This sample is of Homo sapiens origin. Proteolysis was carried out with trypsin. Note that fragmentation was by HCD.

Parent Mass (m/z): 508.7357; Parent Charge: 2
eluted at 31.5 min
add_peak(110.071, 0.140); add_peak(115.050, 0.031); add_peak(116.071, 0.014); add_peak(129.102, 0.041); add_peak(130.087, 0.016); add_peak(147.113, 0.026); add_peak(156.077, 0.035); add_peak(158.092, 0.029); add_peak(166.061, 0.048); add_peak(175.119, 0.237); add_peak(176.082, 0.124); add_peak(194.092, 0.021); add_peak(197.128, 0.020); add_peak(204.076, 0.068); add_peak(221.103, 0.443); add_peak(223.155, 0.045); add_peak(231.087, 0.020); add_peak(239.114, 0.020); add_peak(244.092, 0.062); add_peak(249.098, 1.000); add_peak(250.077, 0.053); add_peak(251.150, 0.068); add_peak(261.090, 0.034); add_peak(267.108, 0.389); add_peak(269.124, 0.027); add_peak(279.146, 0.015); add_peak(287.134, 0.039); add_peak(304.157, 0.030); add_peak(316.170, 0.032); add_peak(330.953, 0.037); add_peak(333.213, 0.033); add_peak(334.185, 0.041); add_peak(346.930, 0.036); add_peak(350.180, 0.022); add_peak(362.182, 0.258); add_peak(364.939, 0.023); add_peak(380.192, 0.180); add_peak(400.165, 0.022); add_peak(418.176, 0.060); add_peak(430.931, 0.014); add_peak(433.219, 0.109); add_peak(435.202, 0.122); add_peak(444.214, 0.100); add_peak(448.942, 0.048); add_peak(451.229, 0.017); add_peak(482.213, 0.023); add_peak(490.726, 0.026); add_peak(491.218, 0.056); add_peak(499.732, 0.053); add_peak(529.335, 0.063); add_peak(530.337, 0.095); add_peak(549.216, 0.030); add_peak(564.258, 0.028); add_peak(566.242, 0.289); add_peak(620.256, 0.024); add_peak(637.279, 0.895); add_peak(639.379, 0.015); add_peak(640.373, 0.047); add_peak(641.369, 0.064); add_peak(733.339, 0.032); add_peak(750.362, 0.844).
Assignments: [(175.12, "y1"), (304.16, "y2"), (435.20, "y3"), (566.24, "y4"), (637.28, "y5"), (750.36, "y6"), (444.21, "y7(2+)"), (267.11, "b2"), (380.19, "b3"), (451.23, "b4"), (158.09, "y1-NH3"), (287.13, "y2-NH3"), (418.18, "y3-NH3"), (549.22, "y4-NH3"), (620.26, "y5-NH3"), (733.34, "y6-NH3"), (249.10, "b2-H2O"), (362.18, "b3-H2O"), (433.22, "b4-H2O"), (564.26, "b5-H2O"), (239.11, "a2"), (499.73, "precursor-H2O(2+)"), (223.16, "int HL-CO"), (251.15, "int HL"), (261.09, "int ME"), (316.17, "int LAM"), (110.07, "imm H")]
Call: EHLAMMER
How sure: 99%
Molecular formula: C41H69N13O13S2
Calculated monoisotopic mass: 1015.4579 Da
Mass error: -1.1 ppm
Matched intensity: 75%
Cleavages seen: 7 of 7
Order not shown by the fragments: none